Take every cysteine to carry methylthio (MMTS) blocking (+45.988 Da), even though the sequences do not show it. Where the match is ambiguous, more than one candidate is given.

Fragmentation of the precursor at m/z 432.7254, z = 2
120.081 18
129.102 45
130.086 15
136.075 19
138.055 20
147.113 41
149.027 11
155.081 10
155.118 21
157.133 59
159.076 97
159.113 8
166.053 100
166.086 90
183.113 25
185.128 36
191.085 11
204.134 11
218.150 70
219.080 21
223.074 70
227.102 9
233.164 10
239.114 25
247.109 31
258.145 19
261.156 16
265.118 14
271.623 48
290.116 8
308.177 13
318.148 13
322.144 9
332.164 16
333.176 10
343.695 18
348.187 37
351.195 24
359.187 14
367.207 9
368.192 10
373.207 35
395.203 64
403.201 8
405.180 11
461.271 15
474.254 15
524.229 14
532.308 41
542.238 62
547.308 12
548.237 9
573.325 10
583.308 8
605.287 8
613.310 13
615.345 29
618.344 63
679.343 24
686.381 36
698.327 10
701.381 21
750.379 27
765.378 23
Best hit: VM(+15.99)ALTDAK (90%)
Calculated monoisotopic mass: 863.4423 Da | Precursor error: -6.9 ppm | Explained intensity: 22% | Backbone bonds with an ion: 6 of 7 | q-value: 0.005 | Observed mass: 863.436 Da
Labelled peaks:
129.102	y1-H2O
130.086	y1-NH3
147.113	y1
183.113	b2-CH4SO
218.150	y2
247.109	b2
318.148	b3
333.176	y3
547.308	y5
583.308	b6-CH4SO
618.344	y6
701.381	y7-CH4SO
765.378	y7

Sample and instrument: The biological material was derived from Marchantia polymorpha. Proteins were proteolysed with trypsin. Measured on Orbitrap Exploris 480 (HCD).